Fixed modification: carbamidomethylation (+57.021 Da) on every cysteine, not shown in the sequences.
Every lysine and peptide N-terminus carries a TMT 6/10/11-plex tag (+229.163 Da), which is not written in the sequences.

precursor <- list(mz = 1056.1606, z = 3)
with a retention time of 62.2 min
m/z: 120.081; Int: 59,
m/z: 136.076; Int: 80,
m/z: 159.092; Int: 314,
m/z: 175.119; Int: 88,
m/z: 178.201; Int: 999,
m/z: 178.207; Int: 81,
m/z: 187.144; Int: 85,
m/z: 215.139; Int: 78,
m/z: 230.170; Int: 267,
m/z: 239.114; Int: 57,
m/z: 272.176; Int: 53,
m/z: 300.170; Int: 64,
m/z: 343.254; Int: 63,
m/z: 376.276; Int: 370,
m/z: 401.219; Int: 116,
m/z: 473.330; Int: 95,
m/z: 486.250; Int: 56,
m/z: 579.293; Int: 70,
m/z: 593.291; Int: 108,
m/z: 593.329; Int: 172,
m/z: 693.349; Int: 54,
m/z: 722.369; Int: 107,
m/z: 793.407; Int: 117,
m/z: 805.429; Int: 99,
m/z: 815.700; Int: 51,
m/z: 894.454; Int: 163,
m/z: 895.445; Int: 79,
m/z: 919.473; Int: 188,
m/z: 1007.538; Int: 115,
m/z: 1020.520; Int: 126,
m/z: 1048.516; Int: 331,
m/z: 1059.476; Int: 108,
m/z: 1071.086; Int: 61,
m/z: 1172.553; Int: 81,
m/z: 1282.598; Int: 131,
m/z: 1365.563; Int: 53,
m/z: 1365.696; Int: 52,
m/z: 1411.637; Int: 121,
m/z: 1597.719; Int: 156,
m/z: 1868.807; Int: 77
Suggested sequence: LFEGENEHLSSMNNYLSETYQEFR [good]
Modified residues: only the fixed ones | Elemental formula: C136[13C]4H205N34[15N]O47S | Calculated mass: 3165.4552 Da | Bonds covered: 11 of 23 | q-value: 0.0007 | Source protein: Ras GTPase-activating-like protein IQGAP2 (Iqgap2, Q3UQ44) | Protein positions: 1153-1176 | Precursor neutral mass: 3165.460 Da | Order not shown by the fragments: F2-E5, S11-Y15, S17-Y20, Q21-F23
Explained peaks: {"immonium F": 120.081, "immonium Y": 136.076, "y(1)": 175.119, "whole tag": 230.170, "b(1)": 343.254, "y(4)": 579.293, "b(8)++": 593.291, "b(10)++": 693.349, "b(5)": 805.429, "b(6)": 919.473, "a(7)": 1020.520, "b(7)": 1048.516, "y(8)": 1059.476, "y(9)": 1172.553, "y(15)": 1868.807}

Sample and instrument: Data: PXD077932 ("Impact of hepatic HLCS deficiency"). Sampled organism(s): Mus musculus. Experimental condition: run type: fraction series; material: liver; genotype: Hlcs floxed; time: 24 h fasted; tmt mix: eGFP-injected control and iCre-injected Hlcs liver knockout; fraction: 2. Proteins were proteolysed with trypsin. MS instrument: Orbitrap Fusion Lumos | fragmentation: HCD.